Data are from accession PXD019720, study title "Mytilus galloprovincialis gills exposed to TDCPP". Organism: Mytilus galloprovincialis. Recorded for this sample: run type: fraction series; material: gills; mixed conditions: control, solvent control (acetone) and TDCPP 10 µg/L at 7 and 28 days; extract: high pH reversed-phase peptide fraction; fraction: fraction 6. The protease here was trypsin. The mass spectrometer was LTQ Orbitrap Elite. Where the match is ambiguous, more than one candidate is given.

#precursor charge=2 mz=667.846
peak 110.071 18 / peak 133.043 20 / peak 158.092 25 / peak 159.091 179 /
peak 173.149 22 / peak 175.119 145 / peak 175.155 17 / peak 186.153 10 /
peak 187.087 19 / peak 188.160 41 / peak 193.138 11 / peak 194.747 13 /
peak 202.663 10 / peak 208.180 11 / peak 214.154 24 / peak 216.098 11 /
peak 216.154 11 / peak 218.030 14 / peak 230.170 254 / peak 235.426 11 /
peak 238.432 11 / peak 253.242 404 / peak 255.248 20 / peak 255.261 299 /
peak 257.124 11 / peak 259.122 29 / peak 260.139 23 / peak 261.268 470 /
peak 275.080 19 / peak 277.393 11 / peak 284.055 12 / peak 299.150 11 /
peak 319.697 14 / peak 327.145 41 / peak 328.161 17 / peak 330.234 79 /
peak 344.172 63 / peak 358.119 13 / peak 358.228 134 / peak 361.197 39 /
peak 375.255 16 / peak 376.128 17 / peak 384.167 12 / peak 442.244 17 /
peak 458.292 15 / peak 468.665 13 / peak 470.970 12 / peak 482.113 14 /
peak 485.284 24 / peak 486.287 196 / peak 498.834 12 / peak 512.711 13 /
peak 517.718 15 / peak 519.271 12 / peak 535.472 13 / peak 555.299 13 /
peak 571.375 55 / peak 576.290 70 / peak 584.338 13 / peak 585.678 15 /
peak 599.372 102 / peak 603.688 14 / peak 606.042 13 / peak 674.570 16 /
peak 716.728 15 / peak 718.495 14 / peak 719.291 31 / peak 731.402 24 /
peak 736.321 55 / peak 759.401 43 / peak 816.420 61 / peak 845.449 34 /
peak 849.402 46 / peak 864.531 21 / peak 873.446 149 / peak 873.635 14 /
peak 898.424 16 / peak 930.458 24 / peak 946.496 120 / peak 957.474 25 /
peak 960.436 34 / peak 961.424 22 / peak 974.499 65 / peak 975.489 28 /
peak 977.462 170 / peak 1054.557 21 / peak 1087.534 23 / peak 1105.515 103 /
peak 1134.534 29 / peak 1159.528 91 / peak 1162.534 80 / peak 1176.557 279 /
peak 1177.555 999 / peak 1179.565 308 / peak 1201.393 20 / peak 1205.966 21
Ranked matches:
#1 [TMT6plex]-QQIC[Carbamidomethyl]GGTWR 99%
Mods: a TMT 6/10/11-plex tag on the N-terminus and carbamidomethylation on C4
Bonds covered: 8 of 8
Order not shown by the fragments: none
Fragment matches: 133.043 = C(cam) immonium | 158.092 = y1-NH3 | 159.091 = W immonium | 175.119 = y1 | 216.098 = int GGT | 230.170 = whole tag | 260.139 = y4^2 | 275.080 = int C[Carbamidomethyl]GG | 330.234 = a1 | 344.172 = y2-NH3 | 358.228 = b1 | 361.197 = y2 | 376.128 = int C[Carbamidomethyl]GGT | 458.292 = a2 | 486.287 = b2 | 519.271 = y4 | 571.375 = a3 | 576.290 = y5 | 599.372 = b3 | 719.291 = y6-NH3 | 731.402 = a4 | 736.321 = y6 | 759.401 = b4 | 816.420 = b5 | 845.449 = a6 | 849.402 = y7 | 873.446 = b6 | 946.496 = a7 | 957.474 = b7-NH3 | 960.436 = y8-NH3 | 974.499 = b7 | 977.462 = y8